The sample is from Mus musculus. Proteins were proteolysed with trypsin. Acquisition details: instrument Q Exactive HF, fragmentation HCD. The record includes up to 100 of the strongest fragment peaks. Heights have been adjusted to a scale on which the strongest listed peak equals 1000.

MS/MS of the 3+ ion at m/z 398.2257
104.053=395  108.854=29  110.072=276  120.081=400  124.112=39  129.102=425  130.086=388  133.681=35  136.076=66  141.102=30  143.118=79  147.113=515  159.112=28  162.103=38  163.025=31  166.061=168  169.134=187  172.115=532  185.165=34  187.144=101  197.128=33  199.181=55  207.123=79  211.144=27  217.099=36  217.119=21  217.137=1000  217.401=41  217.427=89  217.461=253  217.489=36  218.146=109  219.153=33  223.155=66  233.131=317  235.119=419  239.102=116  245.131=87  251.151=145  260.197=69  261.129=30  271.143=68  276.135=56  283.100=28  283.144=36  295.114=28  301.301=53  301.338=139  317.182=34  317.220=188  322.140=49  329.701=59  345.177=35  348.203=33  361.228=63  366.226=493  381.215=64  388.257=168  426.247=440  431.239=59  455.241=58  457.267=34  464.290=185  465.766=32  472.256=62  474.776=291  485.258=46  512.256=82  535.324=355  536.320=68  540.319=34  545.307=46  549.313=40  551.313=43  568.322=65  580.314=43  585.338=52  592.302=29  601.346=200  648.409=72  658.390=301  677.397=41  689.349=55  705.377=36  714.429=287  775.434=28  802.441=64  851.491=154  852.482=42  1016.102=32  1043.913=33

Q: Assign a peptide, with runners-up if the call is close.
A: MLPHLHFGLK
Estimated confidence: firm, 99%

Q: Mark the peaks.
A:
217.137: a2
147.113: y1
426.247: y7++
129.102: y1-H2O
235.119: int(PH)
120.081: imm(F)
104.053: imm(M)
130.086: y1-NH3
474.776: y8++
714.429: y6
110.072: imm(H)
601.346: y5
317.220: y3
464.290: y4
851.491: y7
251.151: int(HL)
245.131: b2
207.123: int(PH-CO)
260.197: y2
223.155: int(HL-CO)
455.241: int(LHFG)
689.349: int(PHLHFG)
348.203: int(LPH)
159.112: y3++
211.144: int(LP)

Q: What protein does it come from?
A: Lysine--tRNA ligase (Kars1, Q99MN1), residues 210 to 219.

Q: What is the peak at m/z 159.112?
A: The peak at m/z 159.112 is assigned to y3++, which represents the last 3 residues (GLK), charge 2+.